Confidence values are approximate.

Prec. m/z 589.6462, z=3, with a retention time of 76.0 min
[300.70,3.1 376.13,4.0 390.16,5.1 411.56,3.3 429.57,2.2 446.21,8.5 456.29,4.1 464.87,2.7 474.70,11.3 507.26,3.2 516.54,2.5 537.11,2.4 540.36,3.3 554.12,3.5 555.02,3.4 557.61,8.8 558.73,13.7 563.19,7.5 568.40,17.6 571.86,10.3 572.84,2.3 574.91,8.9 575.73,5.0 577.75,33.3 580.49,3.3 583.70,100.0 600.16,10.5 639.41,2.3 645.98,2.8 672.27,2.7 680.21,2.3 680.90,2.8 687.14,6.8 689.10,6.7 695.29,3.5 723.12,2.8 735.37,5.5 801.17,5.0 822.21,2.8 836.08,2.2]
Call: [TMT6plex]-SFSLASSGNSPISQR, confident
Molecular formula: C72[13C]4H124N21[15N]O26
Error: +0.3 ppm
Explained intensity: 48%
Residues the ladder does not order: S1-A5, P11-I12, S13-R15
Assignments:
- y3, 390.16
- y5, 600.16
- y6, 687.14
- y7, 801.17
- y8 2+, 429.57
- b5, 735.37
- b6, 822.21
- b8-H2O 2+, 474.70
- b7-H2O 2+ or b2-H2O, 446.21
- precursor-H2O 3+, 583.70

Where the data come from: Sample source (organism): Mus musculus. The proteins had been digested by trypsin. Spectra were acquired by CID fragmentation. Fragment m/z values are accurate only to about 0.5.